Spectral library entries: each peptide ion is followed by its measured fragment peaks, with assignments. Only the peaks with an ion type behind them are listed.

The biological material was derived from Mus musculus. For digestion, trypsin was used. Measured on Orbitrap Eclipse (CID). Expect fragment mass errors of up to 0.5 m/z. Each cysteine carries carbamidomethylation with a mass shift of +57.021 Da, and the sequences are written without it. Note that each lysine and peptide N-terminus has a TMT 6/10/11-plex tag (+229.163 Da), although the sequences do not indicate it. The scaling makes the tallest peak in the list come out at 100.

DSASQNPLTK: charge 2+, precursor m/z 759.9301
345.28	9	b1
376.18	14	y1
477.33	12	y2
503.17	8	b3
590.33	10	y3 or b4
687.50	46	y4
718.26	14	b5
750.99	100	precursor-H2O²⁺
801.42	8	y5
832.26	29	b6
1016.36	12	y7
1042.51	9	b8
1143.38	8	b9
1174.49	15	y9
Certainty: 99%

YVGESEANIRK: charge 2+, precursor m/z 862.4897
365.18	15	a1
376.25	34	y1
393.20	44	b1
464.26	10	a2
492.17	32	b2
523.74	11	y7²⁺
645.46	10	y3
650.27	12	a4
674.90	28	b10²⁺
678.35	55	b4
765.31	14	b5
830.59	84	y5
853.72	100	precursor-H2O²⁺
894.28	42	b6
965.40	10	b7
1046.49	55	y7
1175.67	15	y8
1192.73	13	b9
1232.62	81	y9
1331.69	76	y10
1348.62	30	b10
Certainty: 99%